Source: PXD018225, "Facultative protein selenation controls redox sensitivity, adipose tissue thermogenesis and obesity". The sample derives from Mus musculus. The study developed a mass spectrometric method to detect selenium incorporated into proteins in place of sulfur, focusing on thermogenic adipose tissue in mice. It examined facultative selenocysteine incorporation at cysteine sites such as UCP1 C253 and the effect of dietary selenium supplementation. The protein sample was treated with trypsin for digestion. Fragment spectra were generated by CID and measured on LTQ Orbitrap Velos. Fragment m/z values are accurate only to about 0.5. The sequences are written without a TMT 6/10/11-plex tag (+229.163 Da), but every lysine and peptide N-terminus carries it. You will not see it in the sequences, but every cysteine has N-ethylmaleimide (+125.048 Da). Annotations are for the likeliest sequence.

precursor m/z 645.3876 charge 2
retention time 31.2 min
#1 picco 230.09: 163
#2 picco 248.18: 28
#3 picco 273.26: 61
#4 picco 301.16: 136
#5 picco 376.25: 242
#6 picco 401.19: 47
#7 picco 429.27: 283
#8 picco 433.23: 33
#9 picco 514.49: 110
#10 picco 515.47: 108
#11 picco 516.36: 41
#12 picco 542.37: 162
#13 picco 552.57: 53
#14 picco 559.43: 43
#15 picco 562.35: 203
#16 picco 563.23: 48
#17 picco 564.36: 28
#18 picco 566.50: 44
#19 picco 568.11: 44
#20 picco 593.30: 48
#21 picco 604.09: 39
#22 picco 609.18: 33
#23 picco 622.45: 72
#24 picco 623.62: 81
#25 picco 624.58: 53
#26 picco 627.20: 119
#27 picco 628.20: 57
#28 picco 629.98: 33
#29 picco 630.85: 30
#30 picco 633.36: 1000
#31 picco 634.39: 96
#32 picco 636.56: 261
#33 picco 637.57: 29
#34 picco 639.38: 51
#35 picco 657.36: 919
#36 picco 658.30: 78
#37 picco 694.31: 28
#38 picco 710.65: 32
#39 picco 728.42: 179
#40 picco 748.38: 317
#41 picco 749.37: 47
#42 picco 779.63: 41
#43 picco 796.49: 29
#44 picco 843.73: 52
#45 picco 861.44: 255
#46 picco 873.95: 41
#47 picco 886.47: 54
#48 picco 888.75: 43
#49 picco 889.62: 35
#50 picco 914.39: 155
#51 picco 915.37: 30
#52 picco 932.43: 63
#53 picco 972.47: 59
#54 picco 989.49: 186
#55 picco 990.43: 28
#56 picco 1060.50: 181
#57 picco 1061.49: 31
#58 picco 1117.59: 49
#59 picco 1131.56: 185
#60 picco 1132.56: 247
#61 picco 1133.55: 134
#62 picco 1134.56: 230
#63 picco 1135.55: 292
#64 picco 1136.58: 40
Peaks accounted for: y1 +K 376.25 | y2 +W 562.35 | y3 +A 633.36 | y4 +D 748.38 | y5 +I 861.44 | y6 +Q 989.49 | b1 +A 301.16 | b2 +Q 429.27 | b3 +I 542.37 | b4 +D 657.36 | b5 +A 728.42 | b6 +W 914.39 | y6-NH3 972.47 | b4-H2O 639.38 | a1 273.26 | a2 401.19 | a6 886.47 | p-H2O^2 636.56 | y2 isotope 563.23 | y3 isotope 634.39 | b4 isotope 658.30 | y4 isotope 749.37 | b6 isotope 915.37 | y6 isotope 990.43
Assignment: AQIDAWK - almost certain
Elemental formula: C54[13C]8H98N12[15N]2O15
Error: +4.7 ppm
Protein match: Peroxisomal succinyl-coenzyme A thioesterase (Acot4, Q8BWN8)
Location: 394-400
Precursor neutral mass: 1288.761 Da
Stretches of unproven order: none